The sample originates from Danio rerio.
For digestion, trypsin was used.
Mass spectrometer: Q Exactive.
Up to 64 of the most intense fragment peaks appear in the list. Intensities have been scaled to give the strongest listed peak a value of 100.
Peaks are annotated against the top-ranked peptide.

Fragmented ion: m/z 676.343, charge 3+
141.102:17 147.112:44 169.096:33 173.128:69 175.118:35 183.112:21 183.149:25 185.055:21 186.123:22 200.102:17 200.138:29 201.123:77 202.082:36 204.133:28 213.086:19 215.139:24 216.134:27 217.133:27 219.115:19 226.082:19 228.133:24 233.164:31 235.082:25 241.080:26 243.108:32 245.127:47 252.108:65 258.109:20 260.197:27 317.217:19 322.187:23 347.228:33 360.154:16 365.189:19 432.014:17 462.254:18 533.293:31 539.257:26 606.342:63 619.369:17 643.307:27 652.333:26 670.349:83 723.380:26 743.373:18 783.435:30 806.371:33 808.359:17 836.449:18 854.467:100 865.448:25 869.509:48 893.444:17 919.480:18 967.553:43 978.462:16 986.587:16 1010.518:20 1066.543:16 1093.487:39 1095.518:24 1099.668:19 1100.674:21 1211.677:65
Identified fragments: 260.197 y2; 347.228 y3; 462.254 y4; 533.293 y5; 670.349 y6; 783.435 y7; 854.467 y8; 967.553 y9; 1211.677 y11; 606.342 y11++; 201.123 b2; 652.333 y6-H2O; 183.112 b2-H2O; 173.128 a2; 322.187 int AIH; 360.154 int DPF
First choice: ISNQEEDPFIAIHADSKL
Match probability: 0.99
Runners-up: none
Calculated monoisotopic mass: 2026.0007 Da | Intensity explained: 37% | Backbone bonds with an ion: 10 of 17 | From protein: Alpha-amylase (amy2a, Q6P5J0) | Residues: 495-512 | Order taken from the database: I1-S2, N3-D7, P8-F9, K17-L18